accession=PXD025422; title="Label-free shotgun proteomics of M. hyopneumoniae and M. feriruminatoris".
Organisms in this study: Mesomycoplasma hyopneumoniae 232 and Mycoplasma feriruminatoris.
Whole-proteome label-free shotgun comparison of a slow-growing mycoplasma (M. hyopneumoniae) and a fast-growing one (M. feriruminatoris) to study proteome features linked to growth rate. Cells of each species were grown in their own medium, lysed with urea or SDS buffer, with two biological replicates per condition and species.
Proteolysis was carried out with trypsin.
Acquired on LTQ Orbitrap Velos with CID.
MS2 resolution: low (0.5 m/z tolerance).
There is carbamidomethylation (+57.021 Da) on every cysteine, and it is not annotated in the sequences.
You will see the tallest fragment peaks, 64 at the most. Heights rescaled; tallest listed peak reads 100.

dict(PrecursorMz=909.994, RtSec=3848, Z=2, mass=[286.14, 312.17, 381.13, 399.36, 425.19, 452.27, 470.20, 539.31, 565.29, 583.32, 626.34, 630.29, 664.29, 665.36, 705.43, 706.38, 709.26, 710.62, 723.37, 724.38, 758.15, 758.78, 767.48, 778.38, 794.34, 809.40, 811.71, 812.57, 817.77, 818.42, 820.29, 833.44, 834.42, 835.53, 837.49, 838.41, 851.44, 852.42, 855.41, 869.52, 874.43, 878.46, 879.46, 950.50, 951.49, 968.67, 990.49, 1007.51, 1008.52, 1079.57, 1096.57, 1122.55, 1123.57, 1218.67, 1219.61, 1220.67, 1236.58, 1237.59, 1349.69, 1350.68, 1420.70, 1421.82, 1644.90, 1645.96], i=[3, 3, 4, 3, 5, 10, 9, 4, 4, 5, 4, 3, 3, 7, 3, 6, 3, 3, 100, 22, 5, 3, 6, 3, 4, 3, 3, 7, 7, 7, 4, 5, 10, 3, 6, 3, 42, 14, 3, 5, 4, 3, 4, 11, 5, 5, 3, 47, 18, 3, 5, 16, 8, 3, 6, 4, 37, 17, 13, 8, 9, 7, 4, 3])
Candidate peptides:
1. AITLAINDGVQPSNLHR, very strong
Mods: none
Molecular formula: C78H131N25O25
Monoisotopic mass: 1817.9748 Da
Share of listed intensity explained: 83%
Cleavages seen: 15 of 16
Measured neutral mass: 1817.973 Da
Order not fixed by the main ion series: I2-T3
Peaks accounted for:
286.14 → b3
312.17 → y2
399.36 → b4
425.19 → y3
452.27 → b5-18
470.20 → b5
539.31 → y4
565.29 → b6-18
583.32 → b6
626.34 → y5
705.43 → y6-18
706.38 → y6-17
723.37 → y6
724.38 → y6 isotope
767.48 → y14^2+
794.34 → b8-18
812.57 → b8
833.44 → y7-18
834.42 → y7-17
835.53 → y7-17 isotope
851.44 → y7
869.52 → b9
874.43 → y16^2+
950.50 → y8
968.67 → b10
990.49 → y9-17
1007.51 → y9
1008.52 → y9 isotope
1079.57 → b11-17
1096.57 → b11
1122.55 → y10
1123.57 → y10 isotope
1218.67 → y11-18
1219.61 → y11-17
1220.67 → y11-17 isotope
1236.58 → y11
1237.59 → y11 isotope
1349.69 → y12
1350.68 → y12 isotope
1420.70 → y13
1421.82 → y13 isotope
1644.90 → b16
1645.96 → b16 isotope